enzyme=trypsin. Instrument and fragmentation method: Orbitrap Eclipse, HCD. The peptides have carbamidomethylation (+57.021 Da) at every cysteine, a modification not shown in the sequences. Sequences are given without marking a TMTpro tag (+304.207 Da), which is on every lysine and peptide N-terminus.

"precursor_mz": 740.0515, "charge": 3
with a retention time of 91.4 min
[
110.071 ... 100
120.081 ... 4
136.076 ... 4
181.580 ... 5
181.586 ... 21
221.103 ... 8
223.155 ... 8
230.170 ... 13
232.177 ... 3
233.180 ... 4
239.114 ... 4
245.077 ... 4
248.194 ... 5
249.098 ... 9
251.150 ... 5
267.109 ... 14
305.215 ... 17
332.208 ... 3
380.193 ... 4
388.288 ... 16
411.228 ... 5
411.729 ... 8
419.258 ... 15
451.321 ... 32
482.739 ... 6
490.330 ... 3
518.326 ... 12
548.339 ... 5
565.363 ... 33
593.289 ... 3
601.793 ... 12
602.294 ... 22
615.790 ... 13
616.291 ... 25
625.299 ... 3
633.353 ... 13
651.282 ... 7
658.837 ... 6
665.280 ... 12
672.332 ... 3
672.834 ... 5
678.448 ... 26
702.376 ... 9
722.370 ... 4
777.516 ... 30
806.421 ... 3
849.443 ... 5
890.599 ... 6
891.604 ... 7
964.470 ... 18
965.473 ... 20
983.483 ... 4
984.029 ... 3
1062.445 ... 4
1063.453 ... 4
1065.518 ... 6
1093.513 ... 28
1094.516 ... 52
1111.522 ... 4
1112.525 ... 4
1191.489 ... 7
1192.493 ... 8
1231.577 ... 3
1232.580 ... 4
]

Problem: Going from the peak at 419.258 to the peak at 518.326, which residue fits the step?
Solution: Observed difference: 99.068. Matching residue: valine (V). Residue mass: 99.068.

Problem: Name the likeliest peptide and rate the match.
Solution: NVDS(ph)FDEHIVINK - very high

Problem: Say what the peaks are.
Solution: 110.071 [Imm-H], 120.081 [Imm-F], 223.155 [internal HI-28], 239.114 [internal EH-28], 245.077 [internal DE], 249.098 [internal EH-18], 251.150 [internal HI], 267.109 [internal EH], 305.215 [cleaved tag], 380.193 [internal EHI], 419.258 [b1], 451.321 [y1], 490.330 [a2], 518.326 [b2], 548.339 [y2-17], 565.363 [y2], 615.790 [b8-98^2+], 633.353 [b3], 672.332 [b9-98^2+], 672.834 [b9-98^2+ M+1], 678.448 [y3], 702.376 [b4-98], 777.516 [y4], 849.443 [b5-98], 890.599 [y5], 891.604 [y5 M+1], 964.470 [b6-98], 965.473 [b6-98 M+1], 1062.445 [b6], 1063.453 [b6 M+1], 1093.513 [b7-98], 1191.489 [b7], 1192.493 [b7 M+1]

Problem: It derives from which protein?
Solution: Zinc finger protein, putative (PF3D7_1008100, Q8IJW2), residues 1120 to 1132.

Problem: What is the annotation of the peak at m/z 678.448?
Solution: Peak at m/z 678.448, assigned y3: the last 3 residues (INK), charge 1+.

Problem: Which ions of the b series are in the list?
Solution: b1, b2, b3, b6 and b7.